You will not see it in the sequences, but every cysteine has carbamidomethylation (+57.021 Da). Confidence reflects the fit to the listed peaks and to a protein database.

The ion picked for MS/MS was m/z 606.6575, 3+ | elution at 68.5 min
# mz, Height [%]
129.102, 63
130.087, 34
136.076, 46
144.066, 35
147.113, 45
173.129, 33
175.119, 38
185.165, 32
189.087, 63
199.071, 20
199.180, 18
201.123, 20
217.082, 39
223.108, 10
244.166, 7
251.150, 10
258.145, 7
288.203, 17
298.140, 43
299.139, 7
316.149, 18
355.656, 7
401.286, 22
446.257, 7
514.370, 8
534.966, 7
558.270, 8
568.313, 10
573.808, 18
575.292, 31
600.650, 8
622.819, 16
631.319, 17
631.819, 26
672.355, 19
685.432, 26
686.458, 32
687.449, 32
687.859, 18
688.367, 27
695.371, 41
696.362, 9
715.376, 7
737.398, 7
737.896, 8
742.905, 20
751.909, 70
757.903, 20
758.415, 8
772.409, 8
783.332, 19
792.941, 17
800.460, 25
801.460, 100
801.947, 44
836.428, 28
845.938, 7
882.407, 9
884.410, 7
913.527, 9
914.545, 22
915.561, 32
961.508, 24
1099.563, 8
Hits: {"DTVIKPLLVEPEGLEK with a calcium ion in place of two protons (+37.947 Da); the site is not settled": "90%"}
Observed mass: 1816.951 Da
Fragment matches:
751.91	y13++
129.10	y1-H2O
189.09	a2
147.11	y1
298.14	b3-H2O
695.37	y12++
217.08	b2
130.09	y1-NH3
173.13	int TV-CO
575.29	y5
836.43	b15++
631.82	y11++ iso1
742.91	y13-H2O++
201.12	int TV
199.07	b2-H2O
672.36	y6
316.15	b3
573.81	b10++
631.32	y11++
792.94	y14-NH3++
622.82	y11-NH3++
568.31	y15+++
600.65	p-H2O+++
558.27	y5-NH3
715.38	b13++
258.15	y2-H2O
446.26	y4

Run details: The sample material stems from Homo sapiens. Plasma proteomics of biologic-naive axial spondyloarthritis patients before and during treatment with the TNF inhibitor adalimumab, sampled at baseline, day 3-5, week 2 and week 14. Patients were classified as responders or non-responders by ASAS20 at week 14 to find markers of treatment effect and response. Sample conditions: material: depleted plasma; treatment: adalimumab; clinical group: axial spondyloarthritis, responder. Digested with trypsin. Measurements were performed with Q Exactive HF as the instrument.